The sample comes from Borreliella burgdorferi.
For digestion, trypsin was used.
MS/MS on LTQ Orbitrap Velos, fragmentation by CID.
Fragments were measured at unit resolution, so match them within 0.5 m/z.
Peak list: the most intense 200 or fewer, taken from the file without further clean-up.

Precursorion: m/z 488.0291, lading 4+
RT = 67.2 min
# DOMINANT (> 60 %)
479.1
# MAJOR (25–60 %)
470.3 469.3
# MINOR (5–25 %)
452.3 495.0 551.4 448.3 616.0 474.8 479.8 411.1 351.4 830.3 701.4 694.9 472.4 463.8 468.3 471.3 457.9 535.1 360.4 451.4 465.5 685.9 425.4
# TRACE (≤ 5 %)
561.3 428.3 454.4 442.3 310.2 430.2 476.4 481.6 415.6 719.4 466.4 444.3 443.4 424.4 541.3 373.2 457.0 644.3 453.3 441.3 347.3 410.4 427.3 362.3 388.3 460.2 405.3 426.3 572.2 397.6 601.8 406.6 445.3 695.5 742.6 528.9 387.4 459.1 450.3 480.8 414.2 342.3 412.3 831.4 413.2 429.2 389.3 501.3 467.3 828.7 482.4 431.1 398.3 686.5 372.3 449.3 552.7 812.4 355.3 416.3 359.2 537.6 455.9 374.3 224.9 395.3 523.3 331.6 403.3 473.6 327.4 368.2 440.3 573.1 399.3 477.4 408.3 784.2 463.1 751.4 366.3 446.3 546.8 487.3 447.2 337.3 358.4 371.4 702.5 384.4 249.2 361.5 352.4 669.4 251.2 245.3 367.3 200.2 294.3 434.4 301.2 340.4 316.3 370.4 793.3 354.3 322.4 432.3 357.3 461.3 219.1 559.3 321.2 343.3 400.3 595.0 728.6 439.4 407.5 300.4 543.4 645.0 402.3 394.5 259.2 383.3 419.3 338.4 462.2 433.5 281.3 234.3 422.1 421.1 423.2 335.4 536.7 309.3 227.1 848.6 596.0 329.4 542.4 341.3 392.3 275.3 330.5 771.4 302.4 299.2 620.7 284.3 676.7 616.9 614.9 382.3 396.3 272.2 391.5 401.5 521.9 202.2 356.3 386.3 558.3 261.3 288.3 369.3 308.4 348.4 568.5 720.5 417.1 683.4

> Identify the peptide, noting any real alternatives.
AKEVLKGYVLEGTLTAEK
Reliability: very strong

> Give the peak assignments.
y3 347.3 | y4 448.3 | y5 561.3 | y7 719.4 | y13(3+) 470.3 | b4 428.3 | b9(2+) 495.0 | b10(2+) 551.4 | b11(2+) 616.0 | y7-18 701.4 | y8-18 830.3 | b11(3+) or b4-17 411.1 | y4+i 449.3 | y7-18+i 702.5 | y7+i 720.5

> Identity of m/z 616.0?
The peak at m/z 616.0 is the ion b11(2+), which here means the first 11 residues (AKEVLKGYVLE), charge 2+.